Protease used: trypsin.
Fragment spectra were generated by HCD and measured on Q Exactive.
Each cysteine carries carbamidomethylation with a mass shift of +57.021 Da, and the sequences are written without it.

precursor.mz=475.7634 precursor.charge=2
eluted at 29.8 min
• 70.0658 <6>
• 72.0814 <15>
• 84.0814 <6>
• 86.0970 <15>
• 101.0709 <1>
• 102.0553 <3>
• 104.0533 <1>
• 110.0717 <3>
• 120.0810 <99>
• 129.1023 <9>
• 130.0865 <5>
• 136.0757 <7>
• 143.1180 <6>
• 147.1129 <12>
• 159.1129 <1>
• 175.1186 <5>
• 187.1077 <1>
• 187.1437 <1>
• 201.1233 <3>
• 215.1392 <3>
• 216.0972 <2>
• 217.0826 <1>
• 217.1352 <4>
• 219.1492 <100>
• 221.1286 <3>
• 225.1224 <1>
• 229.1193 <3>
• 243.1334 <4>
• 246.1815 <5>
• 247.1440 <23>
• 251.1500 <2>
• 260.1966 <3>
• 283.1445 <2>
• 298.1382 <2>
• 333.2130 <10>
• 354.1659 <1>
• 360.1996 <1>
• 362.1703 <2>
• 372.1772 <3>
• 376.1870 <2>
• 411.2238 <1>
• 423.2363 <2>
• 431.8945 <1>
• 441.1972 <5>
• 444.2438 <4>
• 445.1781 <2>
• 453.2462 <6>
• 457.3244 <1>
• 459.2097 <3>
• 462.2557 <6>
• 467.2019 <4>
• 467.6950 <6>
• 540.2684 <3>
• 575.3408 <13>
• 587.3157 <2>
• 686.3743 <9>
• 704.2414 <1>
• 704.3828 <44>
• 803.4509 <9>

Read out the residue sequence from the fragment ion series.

Since the precursor at m/z 475.7634 has charge 2+, its neutral mass is 949.512 Da.

y series (read from the C-terminus; start 19.018, water plus a proton):
y1 147.1129: +128.0951 = K
y2 246.1815: +99.0686 = V
y3 333.2130: +87.0315 = S
y4 462.2557: +129.0427 = E
y5 575.3408: +113.0851 = L/I
y6 704.3828: +129.0420 = E
y7 803.4509: +99.0681 = V
Spacing between the final y ion and MH+: 147.07 = F

b ladder, starting at 1.007 for a proton, read from the N-terminus:
b2 247.1440: +246.1367 = possibly F + V
b3 376.1870: +129.0430 = E

The match is the peptide FVELESVK. Its calculated mass is 949.512 Da. The mass differences alone cannot distinguish L from I.

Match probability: 0.99
Peak assignments:
- imm. V, 72.08
- imm. K-NH3, 84.08
- imm. L/I, 86.10
- imm. E, 102.06
- imm. F, 120.08
- y(1)-H2O, 129.10
- y(1)-NH3, 130.09
- y(1), 147.11
- internal SV-CO, 159.11
- internal SV, 187.11
- internal VE-CO, 201.12
- internal EL-CO, 215.14
- internal ES, 217.08
- a(2), 219.15
- internal EL-H2O, 225.12
- internal VE, 229.12
- internal EL, 243.13
- y(2), 246.18
- b(2), 247.14
- y(3), 333.21
- internal ELE-H2O, 354.17
- internal ELE, 372.18
- b(3), 376.19
- y(4)-H2O, 444.24
- internal ELES, 459.21
- y(4), 462.26
- y(5), 575.34
- y(6)-H2O, 686.37
- y(6), 704.38
- y(7), 803.45